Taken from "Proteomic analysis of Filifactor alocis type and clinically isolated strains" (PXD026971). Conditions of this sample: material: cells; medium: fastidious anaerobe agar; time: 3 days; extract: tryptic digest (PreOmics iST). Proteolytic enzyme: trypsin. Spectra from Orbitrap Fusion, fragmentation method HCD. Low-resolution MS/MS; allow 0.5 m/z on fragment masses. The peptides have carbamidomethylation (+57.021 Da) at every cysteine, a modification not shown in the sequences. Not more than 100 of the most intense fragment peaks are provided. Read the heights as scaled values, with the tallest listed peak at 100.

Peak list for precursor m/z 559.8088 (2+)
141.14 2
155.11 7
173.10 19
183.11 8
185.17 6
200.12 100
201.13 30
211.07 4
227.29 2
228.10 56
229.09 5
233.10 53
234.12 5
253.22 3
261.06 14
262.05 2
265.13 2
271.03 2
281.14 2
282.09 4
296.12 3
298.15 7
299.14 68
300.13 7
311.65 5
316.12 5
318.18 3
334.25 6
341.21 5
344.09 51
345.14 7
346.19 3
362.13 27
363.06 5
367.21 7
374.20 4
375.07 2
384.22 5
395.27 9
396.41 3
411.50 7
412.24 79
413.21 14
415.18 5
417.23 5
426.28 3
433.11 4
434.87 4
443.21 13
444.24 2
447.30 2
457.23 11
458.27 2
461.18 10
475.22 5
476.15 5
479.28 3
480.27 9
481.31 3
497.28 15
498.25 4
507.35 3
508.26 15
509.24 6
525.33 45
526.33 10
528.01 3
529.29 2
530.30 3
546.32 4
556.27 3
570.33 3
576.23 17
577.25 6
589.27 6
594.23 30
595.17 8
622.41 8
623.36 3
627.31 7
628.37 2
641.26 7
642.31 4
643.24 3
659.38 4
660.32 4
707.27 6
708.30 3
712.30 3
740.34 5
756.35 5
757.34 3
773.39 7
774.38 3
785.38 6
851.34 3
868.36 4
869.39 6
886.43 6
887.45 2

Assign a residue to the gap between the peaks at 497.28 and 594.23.
The gap is 96.95, which matches proline (P), residue mass 97.05.

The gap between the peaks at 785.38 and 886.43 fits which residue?
Peak-to-peak difference 101.05; matches threonine (T), residue mass 101.05.

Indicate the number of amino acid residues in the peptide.
Number of residues: 10.

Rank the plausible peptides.
NIALLPYTVD
Confidence: 99%
Could also be: nothing close

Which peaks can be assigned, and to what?
y2 233.10, y4 497.28, y5 594.23, y6 707.27, b2 228.10, b3 299.14, b4 412.24, b5 525.33, b6 622.41, b7 785.38, b8 886.43, y3-H2O 316.12, y5-H2O 576.23, b2-NH3 211.07, b3-H2O 281.14, b3-NH3 282.09, b4-NH3 395.27, b5-H2O 507.35, b5-NH3 508.26, a2 200.12, a4 384.22, b4-NH3 isotope 396.41, b4 isotope 413.21, y4 isotope 498.25, b5-NH3 isotope 509.24, b5 isotope 526.33, y5-H2O isotope 577.25, y5 isotope 595.17, b6 isotope 623.36, y6 isotope 708.30, b8 isotope 887.45

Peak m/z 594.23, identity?
The ion observed at m/z 594.23 is y5. It represents the last 5 residues (PYTVD), charge 1+.

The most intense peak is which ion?
Ion a2 is the peak at m/z 200.12: the first 2 residues (NI), charge 1+, minus CO.